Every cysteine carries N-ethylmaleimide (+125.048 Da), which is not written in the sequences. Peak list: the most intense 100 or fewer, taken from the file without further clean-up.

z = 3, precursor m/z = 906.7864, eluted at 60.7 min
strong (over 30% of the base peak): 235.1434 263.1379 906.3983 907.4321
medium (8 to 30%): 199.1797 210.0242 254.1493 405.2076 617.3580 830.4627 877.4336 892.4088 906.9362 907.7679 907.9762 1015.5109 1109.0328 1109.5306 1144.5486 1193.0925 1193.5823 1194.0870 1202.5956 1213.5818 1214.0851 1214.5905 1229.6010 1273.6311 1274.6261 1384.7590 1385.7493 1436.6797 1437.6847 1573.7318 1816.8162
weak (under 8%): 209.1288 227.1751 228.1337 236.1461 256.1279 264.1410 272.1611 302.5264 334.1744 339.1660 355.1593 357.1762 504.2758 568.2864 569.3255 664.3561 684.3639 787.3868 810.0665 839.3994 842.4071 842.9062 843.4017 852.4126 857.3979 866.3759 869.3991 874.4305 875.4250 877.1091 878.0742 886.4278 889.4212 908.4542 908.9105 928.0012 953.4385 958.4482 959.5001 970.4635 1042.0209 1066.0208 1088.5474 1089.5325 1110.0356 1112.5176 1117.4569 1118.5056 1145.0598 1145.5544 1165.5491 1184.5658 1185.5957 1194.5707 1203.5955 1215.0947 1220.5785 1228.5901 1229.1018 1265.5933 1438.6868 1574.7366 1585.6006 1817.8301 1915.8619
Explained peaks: 405.2076 [y3+ +TER] | 504.2758 [y4+ +V] | 617.3580 [y5+ +L] | 830.4627 [y7+ +NV] | 959.5001 [y8+ +E] | 1088.5474 [y9+ +E] | 1202.5956 [y10+ +N] | 1273.6311 [y11+ +A] | 1436.6797 [y12+ +Y] | 1573.7318 [y13+ +H] | 787.3868 [y13++] | 1816.8162 [y15+ +DQ] | 908.9105 [y15++] | 1915.8619 [y16+ +V] | 958.4482 [y16++] | 1109.0328 [y19++ +STL] | 1144.5486 [y20++ +A] | 1193.0925 [y21++ +P] | 1228.5901 [y22++ +A] | 263.1379 [b2+ +VY] | 334.1744 [b3+ +A] | 1185.5957 [y10-NH3+] | 842.4071 [y14-H2O++] | 1184.5658 [y21-NH3++] | 1265.5933 [b12-NH3+] | 235.1434 [a2+] | 256.1279 [internal-PAS] | 357.1762 [internal-PAST] | 569.3255 [internal-PASTLV] | 236.1461 [a2+ 13C] | 264.1410 [b2+ 13C] | 842.9062 [y14-H2O++ 13C] | 843.4017 [y14-H2O++ 13C2] | 1109.5306 [y19++ 13C] | 1110.0356 [y19++ 13C2] | 1145.0598 [y20++ 13C] | 1145.5544 [y20++ 13C2] | 1203.5955 [y10+ 13C] | 1229.1018 [y22++ 13C] | 1229.6010 [y22++ 13C2] | 1274.6261 [y11+ 13C] | 1437.6847 [y12+ 13C] | 1438.6868 [y12+ 13C2] | 1574.7366 [y13+ 13C] | 1817.8301 [y15+ 13C]
ID: VYAPASTLVDQHYANEENVLVTER (99%)
Bonds covered: 16 of 23
Precursor neutral mass: 2717.337 Da
Order taken from the database: V1-Y2, S6-L8, D10-Q11, N18-V19, T22-R24

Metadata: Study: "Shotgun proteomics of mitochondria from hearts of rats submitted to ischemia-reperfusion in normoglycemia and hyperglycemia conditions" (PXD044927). Species of origin: Rattus norvegicus. Recorded for this sample: material: cardiac mitochondria; treatment: ex vivo ischemia-reperfusion; medium: hyperglycemic Krebs-Henseleit buffer. Proteins were proteolysed with trypsin. Measured on Q Exactive HF.